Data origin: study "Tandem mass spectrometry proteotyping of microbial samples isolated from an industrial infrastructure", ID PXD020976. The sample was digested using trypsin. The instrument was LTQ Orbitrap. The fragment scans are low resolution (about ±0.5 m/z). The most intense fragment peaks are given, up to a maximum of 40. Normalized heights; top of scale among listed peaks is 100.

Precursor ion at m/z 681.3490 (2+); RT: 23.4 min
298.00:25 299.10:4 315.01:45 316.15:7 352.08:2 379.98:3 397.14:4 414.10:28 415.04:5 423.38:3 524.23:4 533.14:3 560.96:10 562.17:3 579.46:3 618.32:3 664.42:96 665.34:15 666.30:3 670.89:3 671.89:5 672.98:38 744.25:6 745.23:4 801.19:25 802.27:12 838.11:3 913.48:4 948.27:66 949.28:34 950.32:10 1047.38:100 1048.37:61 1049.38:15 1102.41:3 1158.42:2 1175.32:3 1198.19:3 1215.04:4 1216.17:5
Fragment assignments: 744.25 -> y6, 801.19 -> y7 +G, 948.27 -> y8 +F, 1047.38 -> y9 +V, 315.01 -> b2 +WQ, 414.10 -> b3 +V, 560.96 -> b4 +F, 838.11 -> b7 +GGY, 1102.41 -> b9 +TY, 1158.42 -> y10-NH3, 298.00 -> b2-NH3, 397.14 -> b3-NH3, 533.14 -> a4, 415.04 -> b3 isotope, 745.23 -> y6 isotope, 802.27 -> y7 isotope, 949.28 -> y8 isotope, 1048.37 -> y9 isotope
Peptide call: WQVFGGYTYLK (0.99)
Theoretical neutral mass: 1360.6816 Da; Precursor mass error: +1.4 ppm; Share of listed intensity explained: 65%; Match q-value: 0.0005